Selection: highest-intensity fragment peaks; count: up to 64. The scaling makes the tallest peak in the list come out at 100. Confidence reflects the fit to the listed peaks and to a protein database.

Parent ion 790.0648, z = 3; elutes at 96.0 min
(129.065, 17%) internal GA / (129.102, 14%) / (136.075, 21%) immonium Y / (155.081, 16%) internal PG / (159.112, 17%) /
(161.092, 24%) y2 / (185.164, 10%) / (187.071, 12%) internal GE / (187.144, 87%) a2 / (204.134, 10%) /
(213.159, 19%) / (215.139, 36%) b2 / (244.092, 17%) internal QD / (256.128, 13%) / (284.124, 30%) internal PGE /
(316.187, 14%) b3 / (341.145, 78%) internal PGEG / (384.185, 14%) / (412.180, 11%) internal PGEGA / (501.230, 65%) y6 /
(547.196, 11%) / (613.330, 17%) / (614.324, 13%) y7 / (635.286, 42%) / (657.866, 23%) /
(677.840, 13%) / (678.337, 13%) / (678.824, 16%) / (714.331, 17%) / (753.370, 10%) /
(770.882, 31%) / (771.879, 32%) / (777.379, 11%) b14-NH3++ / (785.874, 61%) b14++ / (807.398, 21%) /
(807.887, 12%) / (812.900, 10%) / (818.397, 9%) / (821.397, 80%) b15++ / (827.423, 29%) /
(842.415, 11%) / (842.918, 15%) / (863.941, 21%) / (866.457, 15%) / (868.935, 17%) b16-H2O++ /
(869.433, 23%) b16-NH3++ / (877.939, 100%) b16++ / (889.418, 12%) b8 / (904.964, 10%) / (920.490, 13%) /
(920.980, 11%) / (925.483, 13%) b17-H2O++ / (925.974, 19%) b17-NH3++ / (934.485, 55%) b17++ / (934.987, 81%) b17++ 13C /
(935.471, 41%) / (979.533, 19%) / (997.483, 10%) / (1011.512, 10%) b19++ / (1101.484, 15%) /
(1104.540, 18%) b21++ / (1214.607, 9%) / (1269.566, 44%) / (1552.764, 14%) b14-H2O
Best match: TLTSQDDKPLNYGHALLPGEGAA
P(correct): 90%
Precursor mass error: +0.8 ppm | Cleavages seen: 9 of 22 | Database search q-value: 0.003 | Protein: NF-kappa-B-activating protein (NKAP, Q8N5F7) | Protein's organism: Homo sapiens | Order not fixed by the main ion series: T1-L2, S4-K8, P9-H14, P18-G19, E20-G21

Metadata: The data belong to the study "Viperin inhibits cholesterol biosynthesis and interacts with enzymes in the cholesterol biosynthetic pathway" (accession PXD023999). Sample origin: Homo sapiens. Sample details: strain: HEK293T; material: cells; genotype: 3x-FLAG empty vector; treatment: anti-FLAG pull-down; extract: anti-FLAG immunoprecipitation. Proteins were subjected to digestion with trypsin. For these measurements the instrument was Orbitrap Fusion and fragmentation was done by HCD.